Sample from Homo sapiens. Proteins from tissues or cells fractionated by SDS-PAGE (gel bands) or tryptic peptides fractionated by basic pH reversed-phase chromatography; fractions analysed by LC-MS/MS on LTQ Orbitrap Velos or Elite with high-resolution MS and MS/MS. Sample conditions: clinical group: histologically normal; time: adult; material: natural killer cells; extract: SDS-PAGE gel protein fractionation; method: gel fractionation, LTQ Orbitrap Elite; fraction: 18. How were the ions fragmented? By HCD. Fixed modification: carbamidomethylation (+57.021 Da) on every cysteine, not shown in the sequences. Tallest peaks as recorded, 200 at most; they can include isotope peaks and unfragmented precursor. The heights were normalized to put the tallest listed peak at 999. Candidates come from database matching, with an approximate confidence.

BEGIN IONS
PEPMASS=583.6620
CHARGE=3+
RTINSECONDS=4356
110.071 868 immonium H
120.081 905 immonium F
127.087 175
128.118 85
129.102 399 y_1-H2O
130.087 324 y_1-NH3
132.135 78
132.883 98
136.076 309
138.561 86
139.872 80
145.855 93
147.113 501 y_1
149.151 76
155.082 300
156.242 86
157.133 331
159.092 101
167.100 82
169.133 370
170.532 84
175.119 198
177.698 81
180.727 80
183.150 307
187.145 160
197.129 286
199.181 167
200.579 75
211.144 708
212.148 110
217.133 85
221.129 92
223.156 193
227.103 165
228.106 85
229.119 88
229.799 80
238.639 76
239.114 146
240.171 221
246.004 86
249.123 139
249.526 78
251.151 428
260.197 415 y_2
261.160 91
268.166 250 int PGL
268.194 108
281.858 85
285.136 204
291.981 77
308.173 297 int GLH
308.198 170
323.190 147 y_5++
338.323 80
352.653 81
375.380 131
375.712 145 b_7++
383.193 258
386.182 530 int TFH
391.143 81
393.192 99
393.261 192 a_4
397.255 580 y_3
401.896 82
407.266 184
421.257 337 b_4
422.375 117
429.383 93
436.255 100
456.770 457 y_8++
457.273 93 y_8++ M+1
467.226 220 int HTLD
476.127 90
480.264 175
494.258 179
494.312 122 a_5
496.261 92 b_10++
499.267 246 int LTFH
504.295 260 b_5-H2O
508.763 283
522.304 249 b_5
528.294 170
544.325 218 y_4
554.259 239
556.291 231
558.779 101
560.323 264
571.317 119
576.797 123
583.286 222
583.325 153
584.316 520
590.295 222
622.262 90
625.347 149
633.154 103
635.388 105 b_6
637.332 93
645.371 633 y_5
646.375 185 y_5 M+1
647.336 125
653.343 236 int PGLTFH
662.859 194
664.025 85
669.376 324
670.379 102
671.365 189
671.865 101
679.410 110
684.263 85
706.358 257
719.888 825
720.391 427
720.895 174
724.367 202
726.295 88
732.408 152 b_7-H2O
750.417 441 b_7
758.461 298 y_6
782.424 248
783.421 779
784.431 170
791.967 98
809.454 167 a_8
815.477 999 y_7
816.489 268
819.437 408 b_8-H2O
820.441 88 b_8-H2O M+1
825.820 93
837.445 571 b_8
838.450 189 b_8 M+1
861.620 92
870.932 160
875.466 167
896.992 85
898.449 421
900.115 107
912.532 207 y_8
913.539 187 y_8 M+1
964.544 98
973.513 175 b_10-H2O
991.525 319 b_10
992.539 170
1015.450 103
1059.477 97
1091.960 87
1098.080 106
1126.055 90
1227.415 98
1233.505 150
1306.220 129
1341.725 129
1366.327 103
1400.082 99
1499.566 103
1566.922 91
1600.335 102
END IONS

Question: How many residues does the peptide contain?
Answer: Number of residues: 16.

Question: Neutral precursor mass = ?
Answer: It comes to 1747.964 Da, via (m/z − 1.00728) × 3.

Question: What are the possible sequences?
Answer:
1. LGLHTLDSPGLTFHIK [0.98]

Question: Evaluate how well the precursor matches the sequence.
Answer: Since the calculated m/z is 583.6613, the error works out to +1.2 ppm.